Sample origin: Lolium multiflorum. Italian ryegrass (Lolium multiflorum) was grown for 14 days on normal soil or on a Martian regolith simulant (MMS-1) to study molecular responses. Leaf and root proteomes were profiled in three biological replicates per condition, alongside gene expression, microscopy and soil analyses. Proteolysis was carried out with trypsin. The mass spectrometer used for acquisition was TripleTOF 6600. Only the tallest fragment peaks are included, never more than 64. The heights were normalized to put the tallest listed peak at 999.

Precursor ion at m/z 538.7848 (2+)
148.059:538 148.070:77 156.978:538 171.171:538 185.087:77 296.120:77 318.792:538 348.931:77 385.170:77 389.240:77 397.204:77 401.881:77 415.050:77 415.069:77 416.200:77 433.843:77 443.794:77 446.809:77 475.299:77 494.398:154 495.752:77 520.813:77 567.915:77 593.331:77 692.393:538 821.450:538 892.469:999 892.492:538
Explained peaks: b2 (185.087), b4 (385.170), internal PAEV (397.204), y5 (593.331), y6 (692.393), y7 (821.450), y8 (892.469)
Potential peptides:
- SPAEVFDALK - 90%
Monoisotopic mass: 1075.5550 Da
Share of listed intensity explained: 37%
Backbone bonds with an ion: 4 of 9
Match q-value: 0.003
Precursor neutral mass: 1075.555 Da
Residues the ladder does not order: S1-P2, F6-K10